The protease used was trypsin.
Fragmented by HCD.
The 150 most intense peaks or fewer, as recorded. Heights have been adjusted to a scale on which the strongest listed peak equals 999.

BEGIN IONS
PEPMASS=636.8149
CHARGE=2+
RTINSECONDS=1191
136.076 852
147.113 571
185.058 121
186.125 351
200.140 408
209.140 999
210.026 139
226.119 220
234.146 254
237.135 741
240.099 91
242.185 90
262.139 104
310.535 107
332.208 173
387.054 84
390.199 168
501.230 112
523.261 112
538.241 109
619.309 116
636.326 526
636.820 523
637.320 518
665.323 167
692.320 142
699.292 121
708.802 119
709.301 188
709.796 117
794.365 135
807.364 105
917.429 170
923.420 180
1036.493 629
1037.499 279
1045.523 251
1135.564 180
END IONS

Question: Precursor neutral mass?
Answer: Take the m/z, subtract 1.00728, multiply what remains by 2, and you get 1271.615 Da.

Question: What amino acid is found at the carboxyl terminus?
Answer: Lysine, K.

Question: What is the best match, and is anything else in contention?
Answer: HVLEEFQQDK, 0.99

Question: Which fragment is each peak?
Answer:
- y1+, 147.113
- y2+, 262.139
- y3+, 390.199
- y5+, 665.323
- y6+, 794.365
- y7+, 923.420
- y8+, 1036.493
- y9+, 1135.564
- b2+, 237.135
- y4-NH3+, 501.230
- b3-H2O+, 332.208
- a2+, 209.140
- y8+ iso1, 1037.499

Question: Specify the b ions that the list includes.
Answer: b2.

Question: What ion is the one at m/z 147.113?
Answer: What appears at m/z 147.113 is y1+, namely the last residue (K), charge 1+.